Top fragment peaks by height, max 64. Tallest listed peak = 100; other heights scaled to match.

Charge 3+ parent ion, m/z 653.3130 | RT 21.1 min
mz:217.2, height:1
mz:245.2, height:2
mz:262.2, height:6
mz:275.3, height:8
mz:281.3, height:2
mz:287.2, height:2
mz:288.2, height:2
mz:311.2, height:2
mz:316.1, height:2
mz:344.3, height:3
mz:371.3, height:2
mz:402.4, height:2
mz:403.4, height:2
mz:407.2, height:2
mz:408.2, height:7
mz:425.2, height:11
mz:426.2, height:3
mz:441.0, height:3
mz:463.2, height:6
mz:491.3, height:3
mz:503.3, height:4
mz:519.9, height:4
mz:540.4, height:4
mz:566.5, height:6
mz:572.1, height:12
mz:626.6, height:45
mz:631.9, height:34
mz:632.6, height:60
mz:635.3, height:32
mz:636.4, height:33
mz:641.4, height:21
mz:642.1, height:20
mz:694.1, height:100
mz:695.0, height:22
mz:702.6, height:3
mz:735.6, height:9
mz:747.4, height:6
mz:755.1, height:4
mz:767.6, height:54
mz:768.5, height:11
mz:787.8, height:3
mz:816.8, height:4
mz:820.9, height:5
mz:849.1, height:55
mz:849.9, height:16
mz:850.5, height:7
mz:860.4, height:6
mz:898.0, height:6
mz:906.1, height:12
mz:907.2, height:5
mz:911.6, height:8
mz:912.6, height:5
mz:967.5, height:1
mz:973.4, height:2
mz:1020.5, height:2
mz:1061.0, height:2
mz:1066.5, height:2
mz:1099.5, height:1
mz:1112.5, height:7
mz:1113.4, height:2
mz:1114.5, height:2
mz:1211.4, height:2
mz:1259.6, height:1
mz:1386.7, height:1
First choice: M[Oxidation]NYM[Oxidation]PGTASLIEDIDKK
Reliability: confident, 99%
Other contenders: none
Mods: oxidation on M1 and oxidation on M4
Monoisotopic mass: 1956.9173 Da
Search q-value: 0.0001
Precursor neutral mass: 1956.917 Da
Order taken from the database: P5-L10, E12-D13, I14-D15
Fragment matches:
- b2-NH3, 245.2
- b2, 262.2
- y2, 275.3
- b3-H2O, 407.2
- b3-NH3, 408.2
- b3, 425.2
- b3 isotope, 426.2
- y4, 503.3
- b4, 572.1
- y12-H2O++, 636.4
- a5, 641.4
- y13++, 694.1
- y6, 747.4
- y14++, 767.6
- y15++, 849.1
- y7, 860.4
- y16++, 906.1
- y13, 1386.7

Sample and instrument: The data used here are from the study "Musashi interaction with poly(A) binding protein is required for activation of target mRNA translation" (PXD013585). In terms of species, the sample is from Xenopus laevis. Recorded for this sample: material: oocytes; extract: glutathione pull-down, in-gel tryptic digest. Enzyme used for proteolysis: trypsin. The mass spectrometer was LTQ Orbitrap Velos. Low-resolution MS/MS; allow 0.5 m/z on fragment masses.